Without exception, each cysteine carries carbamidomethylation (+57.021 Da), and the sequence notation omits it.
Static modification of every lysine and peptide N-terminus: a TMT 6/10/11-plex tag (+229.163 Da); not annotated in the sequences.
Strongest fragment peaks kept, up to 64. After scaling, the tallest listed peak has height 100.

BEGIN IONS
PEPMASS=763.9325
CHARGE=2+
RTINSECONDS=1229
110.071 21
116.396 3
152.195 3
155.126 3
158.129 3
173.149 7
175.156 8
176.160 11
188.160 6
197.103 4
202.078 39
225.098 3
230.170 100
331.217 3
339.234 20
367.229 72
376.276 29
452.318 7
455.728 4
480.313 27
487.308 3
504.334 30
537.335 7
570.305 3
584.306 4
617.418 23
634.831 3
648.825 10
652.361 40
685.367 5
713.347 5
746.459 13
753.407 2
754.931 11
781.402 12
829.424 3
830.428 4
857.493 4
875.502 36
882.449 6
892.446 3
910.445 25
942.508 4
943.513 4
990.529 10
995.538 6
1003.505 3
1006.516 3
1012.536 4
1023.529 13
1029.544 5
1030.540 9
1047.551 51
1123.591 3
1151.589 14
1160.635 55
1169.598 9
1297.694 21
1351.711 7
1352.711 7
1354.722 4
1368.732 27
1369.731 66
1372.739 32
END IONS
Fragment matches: y1 +K at 376.28, y2 +Q at 504.33, y3 +I at 617.42, y4 +E at 746.46, y5 +E at 875.50, y6 +D at 990.53, y7 +G at 1047.55, y8 +L at 1160.64, b1 +H at 367.23, b2 +L at 480.31, b3 +G at 537.34, b4 +D at 652.36, b5 +E at 781.40, b6 +E at 910.45, b6^2+ at 455.73, b7 +I at 1023.53, b8 +Q at 1151.59, y2-NH3 at 487.31, y5-H2O at 857.49, y7-H2O at 1029.54, a1 at 339.23, a2 at 452.32, a5 at 753.41, a6 at 882.45, a7 at 995.54, a8 at 1123.59, precursor-H2O^2+ at 754.93, imm H at 110.07, intact tag at 230.17
Putative IDs:
1) HLGDEEIQK [near certain]
Monoisotopic mass: 1525.8506 Da | Share of listed intensity explained: 66% | Peptide ends: one end was not made by the enzyme | Order not fixed by the main ion series: none

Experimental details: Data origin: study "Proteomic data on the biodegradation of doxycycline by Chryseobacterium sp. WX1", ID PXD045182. The sample originates from Chryseobacterium sp. P567. Sample conditions: strain: WX1; material: cells; time: 24 h; medium: doxycycline degradation medium. Enzyme used for proteolysis: trypsin. Instrument used: Orbitrap Exploris 480. Fragmentation used: HCD.